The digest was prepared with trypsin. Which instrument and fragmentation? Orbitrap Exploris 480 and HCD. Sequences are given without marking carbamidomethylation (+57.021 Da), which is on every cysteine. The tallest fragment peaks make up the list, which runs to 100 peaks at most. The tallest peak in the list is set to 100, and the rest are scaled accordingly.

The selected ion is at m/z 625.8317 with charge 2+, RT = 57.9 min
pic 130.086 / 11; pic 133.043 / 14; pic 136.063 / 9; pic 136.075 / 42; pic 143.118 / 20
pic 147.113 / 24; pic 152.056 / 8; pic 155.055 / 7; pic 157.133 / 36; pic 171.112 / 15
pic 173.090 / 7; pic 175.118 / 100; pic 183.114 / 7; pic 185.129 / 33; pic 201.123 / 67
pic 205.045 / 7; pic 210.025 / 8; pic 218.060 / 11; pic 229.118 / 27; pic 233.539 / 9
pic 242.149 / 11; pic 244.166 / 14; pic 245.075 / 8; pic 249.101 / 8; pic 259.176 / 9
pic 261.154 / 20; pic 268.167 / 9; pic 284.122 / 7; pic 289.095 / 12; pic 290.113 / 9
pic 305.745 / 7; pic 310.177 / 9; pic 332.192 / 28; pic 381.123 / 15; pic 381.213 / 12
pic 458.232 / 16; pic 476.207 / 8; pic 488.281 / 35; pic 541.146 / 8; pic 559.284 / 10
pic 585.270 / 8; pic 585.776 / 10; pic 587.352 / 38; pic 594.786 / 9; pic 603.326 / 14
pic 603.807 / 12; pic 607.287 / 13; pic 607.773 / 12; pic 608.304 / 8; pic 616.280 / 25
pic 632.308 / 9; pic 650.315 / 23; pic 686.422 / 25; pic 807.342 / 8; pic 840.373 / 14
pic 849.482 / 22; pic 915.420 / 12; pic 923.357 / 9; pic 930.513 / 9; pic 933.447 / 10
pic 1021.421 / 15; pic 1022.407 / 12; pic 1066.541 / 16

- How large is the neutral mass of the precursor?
  (m/z − 1.00728) × 2 = 1249.649 Da.

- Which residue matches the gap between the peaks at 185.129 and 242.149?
  Observed 57.020, residue mass 57.021, matched to glycine (G).

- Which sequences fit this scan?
  LAGCYVVGVAGGK
Confidence in the match: 99%

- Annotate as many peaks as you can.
  130.086 y1-NH3 | 133.043 immonium C(cam) | 136.075 immonium Y | 147.113 y1 | 157.133 a2 | 185.129 b2 | 242.149 b3 | 261.154 y3 | 289.095 int. AGC | 332.192 y4 | 381.123 int. GCY | 488.281 y6 | 587.352 y7 | 686.422 y8 | 849.482 y9 | 1066.541 y11

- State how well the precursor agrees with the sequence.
  The calculated m/z is 625.8317, so the error is 0.0 ppm.